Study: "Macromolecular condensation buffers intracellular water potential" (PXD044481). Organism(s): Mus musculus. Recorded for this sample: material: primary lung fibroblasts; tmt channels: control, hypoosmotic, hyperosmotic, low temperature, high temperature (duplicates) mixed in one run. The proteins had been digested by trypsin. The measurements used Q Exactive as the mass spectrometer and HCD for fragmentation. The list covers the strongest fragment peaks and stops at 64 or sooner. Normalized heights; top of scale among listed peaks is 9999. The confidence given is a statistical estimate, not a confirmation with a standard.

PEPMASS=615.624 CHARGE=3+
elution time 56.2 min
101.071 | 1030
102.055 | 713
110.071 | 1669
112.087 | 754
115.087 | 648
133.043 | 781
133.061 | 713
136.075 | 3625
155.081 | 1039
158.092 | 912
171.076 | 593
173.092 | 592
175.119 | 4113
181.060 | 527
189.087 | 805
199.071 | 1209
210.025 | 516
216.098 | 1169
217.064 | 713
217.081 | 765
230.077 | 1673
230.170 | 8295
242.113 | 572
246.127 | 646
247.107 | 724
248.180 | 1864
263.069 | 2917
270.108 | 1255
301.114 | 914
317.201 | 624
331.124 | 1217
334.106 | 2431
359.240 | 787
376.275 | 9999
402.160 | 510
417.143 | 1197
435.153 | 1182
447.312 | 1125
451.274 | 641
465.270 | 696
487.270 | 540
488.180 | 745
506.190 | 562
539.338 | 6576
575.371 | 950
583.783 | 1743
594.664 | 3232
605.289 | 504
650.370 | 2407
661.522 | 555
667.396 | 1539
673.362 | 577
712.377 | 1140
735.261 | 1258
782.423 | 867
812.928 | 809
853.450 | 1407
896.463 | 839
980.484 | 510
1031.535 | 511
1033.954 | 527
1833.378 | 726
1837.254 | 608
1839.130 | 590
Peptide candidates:
#1 M[Oxidation]DATANDITNDQYK[TMT6plex] (0.99)
PTMs: oxidation on M1 and a TMT 6/10/11-plex tag on K14
Chemical formula: C73[13C]4H122N19[15N]O30S
Theoretical neutral mass: 1843.8461 Da
Intensity explained: 56%
Bonds covered: 10 of 13
Source protein: Protein disulfide-isomerase A4 (Pdia4, P08003)
Annotation: y1 at 376.275; y2 at 539.338; y3 at 667.396; y4 at 782.423; y5 at 896.463; b2 at 263.069; b3 at 334.106; b4 at 435.153; b5 at 506.190; b7 at 735.261; y3-NH3 at 650.370; y6-NH3 at 980.484; b2-CH4SO at 199.071; b3-CH4SO at 270.108; b4-H2O at 417.143; b5-H2O at 488.180; internal-AND at 301.114; internal-TND at 331.124; internal-TAND at 402.160; imm(Q) at 101.071; imm(Y) at 136.075; intact tag at 230.170